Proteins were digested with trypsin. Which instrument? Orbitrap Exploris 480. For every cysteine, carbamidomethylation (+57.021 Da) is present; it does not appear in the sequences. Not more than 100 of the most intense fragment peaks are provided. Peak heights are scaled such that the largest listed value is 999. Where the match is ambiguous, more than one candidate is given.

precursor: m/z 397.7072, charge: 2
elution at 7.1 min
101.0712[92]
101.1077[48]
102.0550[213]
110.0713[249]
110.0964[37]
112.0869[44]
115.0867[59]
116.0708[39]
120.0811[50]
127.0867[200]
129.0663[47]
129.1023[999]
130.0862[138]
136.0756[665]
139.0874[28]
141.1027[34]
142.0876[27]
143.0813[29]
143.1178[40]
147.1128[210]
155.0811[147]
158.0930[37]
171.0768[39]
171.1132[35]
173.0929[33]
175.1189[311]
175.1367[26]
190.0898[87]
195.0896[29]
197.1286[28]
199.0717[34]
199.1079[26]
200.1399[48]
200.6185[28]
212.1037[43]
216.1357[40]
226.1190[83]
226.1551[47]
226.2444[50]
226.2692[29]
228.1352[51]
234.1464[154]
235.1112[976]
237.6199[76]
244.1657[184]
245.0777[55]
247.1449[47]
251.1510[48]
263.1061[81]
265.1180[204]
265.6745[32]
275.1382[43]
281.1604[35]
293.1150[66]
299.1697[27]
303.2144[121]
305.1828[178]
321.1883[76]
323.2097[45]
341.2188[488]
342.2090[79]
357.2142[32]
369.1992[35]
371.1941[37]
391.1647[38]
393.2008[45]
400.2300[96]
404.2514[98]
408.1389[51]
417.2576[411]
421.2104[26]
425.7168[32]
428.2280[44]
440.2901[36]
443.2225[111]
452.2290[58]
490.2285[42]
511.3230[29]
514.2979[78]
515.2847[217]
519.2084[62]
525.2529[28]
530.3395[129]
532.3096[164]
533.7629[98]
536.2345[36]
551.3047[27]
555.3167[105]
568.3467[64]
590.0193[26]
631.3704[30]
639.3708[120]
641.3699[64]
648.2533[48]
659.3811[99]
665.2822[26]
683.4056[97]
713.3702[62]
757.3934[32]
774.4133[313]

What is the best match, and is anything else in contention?
#1 M[Dioxidation]VQVASK 0.90

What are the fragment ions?
imm. Q at 101.0712 | imm. K at 101.1077 | y1-H2O at 129.1023 | y1-NH3 at 130.0862 | y1 at 147.1128 | y2-H2O at 216.1357 | y2 at 234.1464 | a2 at 235.1112 | b2 at 263.1061 | QVA internal at 299.1697 | y3 at 305.1828 | b3 at 391.1647 | y4 at 404.2514 | b4 at 490.2285 | y5-H2O at 514.2979 | y5-NH3 at 515.2847 | y5 at 532.3096 | y6 at 631.3704

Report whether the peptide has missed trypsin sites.
The peptide contains none.

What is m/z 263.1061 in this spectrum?
Ion: b2. m/z: 263.1061. Corresponds to the first 2 residues (MV), charge 1+.

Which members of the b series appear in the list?
b2, b3 and b4.

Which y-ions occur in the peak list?
y1, y2, y3, y4, y5 and y6.